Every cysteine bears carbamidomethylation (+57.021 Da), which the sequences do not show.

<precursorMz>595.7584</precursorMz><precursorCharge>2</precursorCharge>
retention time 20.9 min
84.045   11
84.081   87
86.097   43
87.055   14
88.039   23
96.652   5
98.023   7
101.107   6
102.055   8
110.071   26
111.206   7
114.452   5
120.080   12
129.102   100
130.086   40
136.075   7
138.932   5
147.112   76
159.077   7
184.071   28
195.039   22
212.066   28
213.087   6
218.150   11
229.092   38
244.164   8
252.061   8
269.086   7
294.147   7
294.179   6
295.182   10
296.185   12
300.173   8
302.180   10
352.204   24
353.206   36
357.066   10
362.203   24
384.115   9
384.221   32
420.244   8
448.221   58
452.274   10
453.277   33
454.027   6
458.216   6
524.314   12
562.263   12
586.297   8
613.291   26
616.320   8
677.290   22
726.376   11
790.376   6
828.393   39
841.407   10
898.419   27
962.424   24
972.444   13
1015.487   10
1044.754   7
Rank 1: NNGDLDNPGM[+15.9949]K [confident, 99%]
Mass error: -0.9 ppm | Matched intensity: 59% | Cleavages seen: 7 of 10 | Precursor neutral mass: 1189.502 Da | Stretches of unproven order: G3-D4, P8-G9
Fragment assignments:
mz,ion
84.081,imm. K-NH3
86.097,imm. L/I
87.055,a1
88.039,imm. D
101.107,imm. K
129.102,y1-H2O
130.086,y1-NH3
147.112,y1
212.066,b2-NH3
229.092,b2
269.086,b3-NH3
294.147,y2
384.115,b4-NH3
384.221,y4-CH4SO
448.221,y4
562.263,y5
613.291,y6-CH4SO
677.290,y6
726.376,y7-CH4SO
790.376,y7
841.407,y8-CH4SO
898.419,y9-CH4SO
962.424,y9

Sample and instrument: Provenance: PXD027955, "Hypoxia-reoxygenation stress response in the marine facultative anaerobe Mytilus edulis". This one is from Mytilus edulis. The sample: material: digestive gland mitochondria; extract: phosphoprotein enrichment; treatment: normoxic control. The protease here was trypsin. Note that the instrument was Q Exactive.